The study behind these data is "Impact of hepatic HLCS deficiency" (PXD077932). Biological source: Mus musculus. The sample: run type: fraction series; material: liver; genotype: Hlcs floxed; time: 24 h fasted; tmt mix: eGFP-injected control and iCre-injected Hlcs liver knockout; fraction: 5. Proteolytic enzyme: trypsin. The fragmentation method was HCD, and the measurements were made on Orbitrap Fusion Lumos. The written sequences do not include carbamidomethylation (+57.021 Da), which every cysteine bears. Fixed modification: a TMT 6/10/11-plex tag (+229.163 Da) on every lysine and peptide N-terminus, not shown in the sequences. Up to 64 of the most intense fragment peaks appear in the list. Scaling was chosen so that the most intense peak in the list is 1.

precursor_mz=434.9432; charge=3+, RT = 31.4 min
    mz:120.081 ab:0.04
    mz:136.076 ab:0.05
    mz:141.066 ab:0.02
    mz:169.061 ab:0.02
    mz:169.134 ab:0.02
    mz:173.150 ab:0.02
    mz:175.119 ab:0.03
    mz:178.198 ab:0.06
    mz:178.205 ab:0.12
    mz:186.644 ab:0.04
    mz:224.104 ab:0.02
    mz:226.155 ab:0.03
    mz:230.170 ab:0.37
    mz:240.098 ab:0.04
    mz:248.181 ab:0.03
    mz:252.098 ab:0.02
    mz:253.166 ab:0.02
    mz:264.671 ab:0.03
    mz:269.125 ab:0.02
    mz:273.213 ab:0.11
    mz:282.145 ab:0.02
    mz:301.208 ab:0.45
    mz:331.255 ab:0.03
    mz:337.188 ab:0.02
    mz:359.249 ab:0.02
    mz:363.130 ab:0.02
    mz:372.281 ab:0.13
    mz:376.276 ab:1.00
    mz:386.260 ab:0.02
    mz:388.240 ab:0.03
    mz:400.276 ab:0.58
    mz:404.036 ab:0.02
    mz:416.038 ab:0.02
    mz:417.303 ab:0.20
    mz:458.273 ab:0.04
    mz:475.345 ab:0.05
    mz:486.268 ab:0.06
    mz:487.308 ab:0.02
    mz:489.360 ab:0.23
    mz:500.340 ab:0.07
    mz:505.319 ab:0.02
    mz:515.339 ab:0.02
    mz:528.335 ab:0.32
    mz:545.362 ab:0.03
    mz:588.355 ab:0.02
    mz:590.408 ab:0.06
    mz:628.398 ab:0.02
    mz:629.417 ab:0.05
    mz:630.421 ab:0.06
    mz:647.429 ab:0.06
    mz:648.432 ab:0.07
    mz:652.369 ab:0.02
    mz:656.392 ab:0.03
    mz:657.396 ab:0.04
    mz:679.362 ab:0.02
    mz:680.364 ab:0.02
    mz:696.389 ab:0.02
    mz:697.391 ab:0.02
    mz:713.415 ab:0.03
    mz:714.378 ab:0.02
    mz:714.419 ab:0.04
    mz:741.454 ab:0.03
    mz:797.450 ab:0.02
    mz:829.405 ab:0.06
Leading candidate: AVQQGTIK
Reliability: firm, 99%
Chemical formula: C52[13C]8H105N13[15N]2O16; Calculated mass: 1301.8073 Da; Error: +0.4 ppm; Intensity explained: 68%; Bond coverage: 7 of 7; Protein match: Retinoid-inducible serine carboxypeptidase (Scpep1, Q920A5); Location: 183-190; Species: Mus musculus; Neutral mass: 1301.808 Da
Assignments: 376.276: y_1, 489.360: y_2, 590.408: y_3, 647.429: y_4, 301.208: b_1, 400.276: b_2, 528.335: b_3, 656.392: b_4, 713.415: b_5, 359.249: y_1-NH3, 629.417: y_4-H2O, 696.389: b_5-NH3, 273.213: a_1, 372.281: a_2, 500.340: a_3, 628.398: a_4, 230.170: whole tag